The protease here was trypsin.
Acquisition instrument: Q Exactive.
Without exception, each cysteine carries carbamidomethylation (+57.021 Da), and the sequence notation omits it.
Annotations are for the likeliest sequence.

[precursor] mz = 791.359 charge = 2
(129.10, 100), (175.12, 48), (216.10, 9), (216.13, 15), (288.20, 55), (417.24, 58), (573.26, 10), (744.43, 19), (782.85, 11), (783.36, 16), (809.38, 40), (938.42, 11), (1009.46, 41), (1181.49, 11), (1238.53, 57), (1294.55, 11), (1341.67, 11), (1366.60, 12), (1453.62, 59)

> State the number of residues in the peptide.
Number of residues: 14.

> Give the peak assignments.
- 175.12: y1
- 216.10: SQ internal
- 216.13: b2
- 288.20: y2
- 417.24: y3
- 573.26: b6
- 782.85: precursor-NH3(2+)
- 809.38: y6
- 938.42: y7
- 1009.46: y8
- 1181.49: y10
- 1238.53: y11
- 1366.60: y12
- 1453.62: y13

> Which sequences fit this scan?
* KSQGGDAENYDEIR [0.99]

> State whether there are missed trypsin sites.
The number of missed sites is 1: after K1.

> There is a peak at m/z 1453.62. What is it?
m/z 1453.62 is assigned as y13, that is, the last 13 residues (SQGGDAENYDEIR), charge 1+.

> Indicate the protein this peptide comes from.
Probable transcriptional regulatory protein Pden_1905 (Pden_1905, A1B3A6), residues 72 to 85.